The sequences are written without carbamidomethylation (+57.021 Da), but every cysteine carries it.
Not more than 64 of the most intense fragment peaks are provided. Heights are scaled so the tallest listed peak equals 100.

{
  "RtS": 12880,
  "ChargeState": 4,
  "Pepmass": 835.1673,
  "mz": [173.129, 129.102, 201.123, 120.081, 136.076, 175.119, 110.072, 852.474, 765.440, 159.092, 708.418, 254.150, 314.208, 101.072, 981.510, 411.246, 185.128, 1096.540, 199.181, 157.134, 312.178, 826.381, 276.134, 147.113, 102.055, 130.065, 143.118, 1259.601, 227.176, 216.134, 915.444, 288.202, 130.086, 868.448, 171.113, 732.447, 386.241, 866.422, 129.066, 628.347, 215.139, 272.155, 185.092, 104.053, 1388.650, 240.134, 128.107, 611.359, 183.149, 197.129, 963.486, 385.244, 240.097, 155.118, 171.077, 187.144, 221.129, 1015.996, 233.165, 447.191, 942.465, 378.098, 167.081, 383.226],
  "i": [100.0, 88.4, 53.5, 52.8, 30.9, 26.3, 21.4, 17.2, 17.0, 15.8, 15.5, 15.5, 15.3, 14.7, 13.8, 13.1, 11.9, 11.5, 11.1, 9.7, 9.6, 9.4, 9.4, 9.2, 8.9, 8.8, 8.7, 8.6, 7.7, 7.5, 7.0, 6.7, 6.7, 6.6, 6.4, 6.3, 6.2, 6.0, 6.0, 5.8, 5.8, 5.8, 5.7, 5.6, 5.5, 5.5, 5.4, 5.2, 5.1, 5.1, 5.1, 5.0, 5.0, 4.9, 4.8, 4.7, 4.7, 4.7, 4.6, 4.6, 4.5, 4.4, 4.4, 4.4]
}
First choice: SILASLSTFQQMWISKQEYDESGPSIVHR (near certain, 99%)
PTMs: none
Calculated mass: 3336.6449 Da
Precursor mass error: -1.4 ppm
Cleavages seen: 16 of 28
What each peak is:
- a2, 173.129
- b2, 201.123
- imm. F, 120.081
- imm. Y, 136.076
- y1, 175.119
- imm. H, 110.072
- y8, 852.474
- y7, 765.440
- imm. W, 159.092
- y6, 708.418
- b3, 314.208
- imm. Q, 101.072
- y9, 981.510
- y3, 411.246
- int(LA), 185.128
- y10, 1096.540
- int(IL-CO), 199.181
- int(LA-CO), 157.134
- y2, 312.178
- int(FQ), 276.134
- imm. E, 102.055
- y11, 1259.601
- int(IL), 227.176
- int(SK), 216.134
- y15++, 866.422
- int(PS), 185.092
- imm. M, 104.053
- y12, 1388.650
- y5, 611.359
- y9-H2O, 963.486
- b4, 385.244
- y17++, 1015.996
- int(PS-H2O), 167.081
- y7++, 383.226

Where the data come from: The sample originates from Homo sapiens. Sample details: material: peripheral blood mononuclear cells; treatment: inflammatory stimulation plus dexamethasone; extract: nuclear proteins; method: Q Exactive LC-MS/MS. Fragmented using HCD.